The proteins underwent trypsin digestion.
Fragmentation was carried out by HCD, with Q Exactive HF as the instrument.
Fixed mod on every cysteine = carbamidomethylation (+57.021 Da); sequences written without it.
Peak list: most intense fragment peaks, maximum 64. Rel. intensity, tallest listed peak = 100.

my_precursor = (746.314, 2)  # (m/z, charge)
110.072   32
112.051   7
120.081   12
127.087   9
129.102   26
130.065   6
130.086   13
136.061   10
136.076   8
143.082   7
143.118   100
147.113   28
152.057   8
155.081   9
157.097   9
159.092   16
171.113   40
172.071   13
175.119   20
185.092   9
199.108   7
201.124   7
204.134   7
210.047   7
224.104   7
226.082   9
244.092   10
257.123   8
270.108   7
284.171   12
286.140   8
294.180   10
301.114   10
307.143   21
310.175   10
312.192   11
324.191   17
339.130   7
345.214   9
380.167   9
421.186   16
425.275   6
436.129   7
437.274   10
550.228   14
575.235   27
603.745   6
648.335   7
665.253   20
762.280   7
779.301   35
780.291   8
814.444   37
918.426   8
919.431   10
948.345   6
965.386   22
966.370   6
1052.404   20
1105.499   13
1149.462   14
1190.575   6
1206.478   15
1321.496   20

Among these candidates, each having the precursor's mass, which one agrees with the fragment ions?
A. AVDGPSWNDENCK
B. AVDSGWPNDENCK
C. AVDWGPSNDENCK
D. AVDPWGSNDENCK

AVDGPSWNDENCK (A).

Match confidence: 0.99
Peak annotations: 147.113: y1, 307.143: y2, 421.186: y3, 550.228: y4, 665.253: y5, 779.301: y6, 965.386: y7, 1052.404: y8, 1149.462: y9, 575.235: y9^2, 1206.478: y10, 603.745: y10^2, 1321.496: y11, 171.113: b2, 286.140: b3, 129.102: y1-H2O, 130.086: y1-NH3, 762.280: y6-NH3, 948.345: y7-NH3, 143.118: a2, 127.087: int. GP-CO, 155.081: int. GP, 157.097: int. PS-CO, 185.092: int. PS, 226.082: int. EN-H2O, 244.092: int. EN, 270.108: int. DGP, 159.092: imm(W)